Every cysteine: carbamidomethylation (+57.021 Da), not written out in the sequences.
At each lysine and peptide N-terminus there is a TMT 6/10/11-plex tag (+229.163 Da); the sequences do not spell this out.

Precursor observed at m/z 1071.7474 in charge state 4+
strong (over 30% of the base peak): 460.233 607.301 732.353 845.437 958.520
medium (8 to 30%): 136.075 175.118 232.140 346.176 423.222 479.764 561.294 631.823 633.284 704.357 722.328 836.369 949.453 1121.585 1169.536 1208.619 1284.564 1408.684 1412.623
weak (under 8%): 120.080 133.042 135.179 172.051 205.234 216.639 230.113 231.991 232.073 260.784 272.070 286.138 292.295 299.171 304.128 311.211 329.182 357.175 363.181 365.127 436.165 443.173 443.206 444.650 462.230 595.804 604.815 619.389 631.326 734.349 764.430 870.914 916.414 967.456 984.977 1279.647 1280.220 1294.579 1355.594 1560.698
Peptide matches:
1. DCAGVILYSAECATQVALDGIQCFGAN[Deamidated]GYINDFPMGR (confidence 99%)
PTMs: deamidation on N27 | Share of listed intensity explained: 77% | Backbone bonds with an ion: 20 of 36 | Protein: Isovaleryl-CoA dehydrogenase, mitochondrial (IVD, A0ABI7Y7Z3) | Species: Felis catus | Precursor neutral mass: 4282.960 Da
Fragment annotation: b6 at 845.437; b5 at 732.353; b7 at 958.520; y4 at 460.233; y5 at 607.301; b8 at 1121.585; b4 at 633.284; imm. Y at 136.075; y8 at 949.453; y10 at 1169.536; y7 at 836.369; y11 at 1284.564; y13 at 1412.623; a5 at 704.357; b11 at 1408.684; y6 at 722.328; b9 at 1208.619; y2 at 232.140; y1 at 175.118; internal CFG at 365.127; internal QVA at 299.171; y3 at 363.181; y4-NH3 at 443.206; imm. F at 120.080; b10 at 1279.647; internal TQ at 230.113; y12 at 1355.594; imm. C(cam) at 133.042; internal CA at 232.073; internal TQV at 329.182; internal LDG at 286.138; internal ALDG at 357.175; internal QCF at 436.165

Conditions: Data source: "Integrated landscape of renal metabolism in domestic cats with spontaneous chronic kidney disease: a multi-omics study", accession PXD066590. Source organism: Felis catus. The sample: material: kidney cortex. The proteins were cleaved with trypsin. Instrument = Orbitrap Fusion Lumos.